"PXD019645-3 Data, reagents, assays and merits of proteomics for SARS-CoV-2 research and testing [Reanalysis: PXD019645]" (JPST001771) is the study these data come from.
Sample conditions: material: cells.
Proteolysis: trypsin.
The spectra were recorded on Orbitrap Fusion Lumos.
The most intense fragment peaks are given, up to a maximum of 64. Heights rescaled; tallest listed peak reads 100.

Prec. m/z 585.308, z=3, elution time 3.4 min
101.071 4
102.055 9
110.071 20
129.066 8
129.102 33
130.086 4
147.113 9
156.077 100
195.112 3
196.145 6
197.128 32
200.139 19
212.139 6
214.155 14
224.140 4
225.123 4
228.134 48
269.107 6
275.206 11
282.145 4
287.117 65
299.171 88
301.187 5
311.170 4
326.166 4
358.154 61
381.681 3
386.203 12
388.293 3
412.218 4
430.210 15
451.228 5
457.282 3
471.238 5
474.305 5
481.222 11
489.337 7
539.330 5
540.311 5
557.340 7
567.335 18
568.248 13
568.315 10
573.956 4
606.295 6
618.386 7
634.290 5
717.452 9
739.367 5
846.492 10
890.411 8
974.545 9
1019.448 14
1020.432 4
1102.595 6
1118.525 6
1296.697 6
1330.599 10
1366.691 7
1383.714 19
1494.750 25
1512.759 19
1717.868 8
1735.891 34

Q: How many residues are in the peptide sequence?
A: The peptide has 15 residues.

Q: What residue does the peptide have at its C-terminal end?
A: That is lysine (K).

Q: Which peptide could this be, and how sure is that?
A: QIESGHQQEVETLKK - very high

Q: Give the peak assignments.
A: y1-H2O 129.10 | y13-H2O 1494.75 | immonium H 110.07 | y12 1383.71 | y13 1512.76 | b9-H2O 1019.45 | a2 214.16 | y2 275.21 | y7 846.49 | y6 717.45 | y1 147.11 | y8 974.55 | immonium E 102.06 | b8-H2O 890.41 | y12-NH3 1366.69 | y5 618.39 | y4 489.34 | y9 1102.60 | b10-H2O 1118.53 | y11 1296.70 | b6-H2O 634.29 | y5-NH3^2 301.19 | y1-NH3 130.09 | b2-NH3 225.12 | a1 101.07 | b9-NH3 1020.43 | b2-H2O 224.14 | b7-H2O^2 381.68 | y3 388.29

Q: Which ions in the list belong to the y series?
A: y1, y2, y3, y4, y5, y6, y7, y8, y9, y11, y12 and y13.

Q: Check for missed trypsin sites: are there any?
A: 1, namely after K14.